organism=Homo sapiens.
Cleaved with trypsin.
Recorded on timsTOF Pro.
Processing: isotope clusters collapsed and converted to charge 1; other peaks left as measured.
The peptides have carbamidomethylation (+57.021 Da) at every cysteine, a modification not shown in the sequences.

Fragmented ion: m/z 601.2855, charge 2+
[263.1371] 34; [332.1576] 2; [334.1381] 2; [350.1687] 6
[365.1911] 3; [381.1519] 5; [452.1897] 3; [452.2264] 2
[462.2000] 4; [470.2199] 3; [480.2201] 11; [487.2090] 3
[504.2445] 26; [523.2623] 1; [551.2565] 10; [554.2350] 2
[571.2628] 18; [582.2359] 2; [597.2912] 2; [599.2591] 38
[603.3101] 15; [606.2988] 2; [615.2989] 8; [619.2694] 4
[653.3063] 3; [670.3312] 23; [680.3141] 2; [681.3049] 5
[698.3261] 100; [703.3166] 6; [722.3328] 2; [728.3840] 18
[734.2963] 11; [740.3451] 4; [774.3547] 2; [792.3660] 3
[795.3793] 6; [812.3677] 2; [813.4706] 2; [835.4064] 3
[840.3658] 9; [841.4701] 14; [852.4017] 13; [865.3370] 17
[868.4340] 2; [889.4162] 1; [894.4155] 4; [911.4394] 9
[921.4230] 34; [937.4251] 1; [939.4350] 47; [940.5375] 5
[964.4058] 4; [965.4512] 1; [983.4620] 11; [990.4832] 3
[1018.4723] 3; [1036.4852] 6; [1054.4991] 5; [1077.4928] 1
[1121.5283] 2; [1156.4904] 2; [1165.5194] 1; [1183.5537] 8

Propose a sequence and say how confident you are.
1. FADQHVPGSPF (secure)

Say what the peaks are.
263.1371 [y2] | 332.1576 [y3-H2O] | 334.1381 [b3] | 350.1687 [y3] | 365.1911 [internal QHV] | 381.1519 [internal DQH] | 452.1897 [internal ADQH] | 462.2000 [b4] | 470.2199 [b9++] | 480.2201 [internal DQHV] | 504.2445 [y5] | 571.2628 [a5] | 582.2359 [b5-NH3] | 599.2591 [b5] | 603.3101 [y6] | 670.3312 [a6] | 680.3141 [b6-H2O] | 681.3049 [b6-NH3] | 698.3261 [b6] | 795.3793 [b7] | 852.4017 [b8] | 868.4340 [y8] | 911.4394 [a9] | 921.4230 [b9-H2O] | 939.4350 [b9] | 965.4512 [y9-H2O] | 983.4620 [y9] | 1018.4723 [b10-H2O] | 1036.4852 [b10] | 1054.4991 [y10]

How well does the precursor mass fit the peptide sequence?
Taking 601.2855 as the calculated m/z, the error equals +0.1 ppm.

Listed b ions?
b3, b4, b5, b6, b7, b8, b9 and b10.

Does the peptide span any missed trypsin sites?
There are none.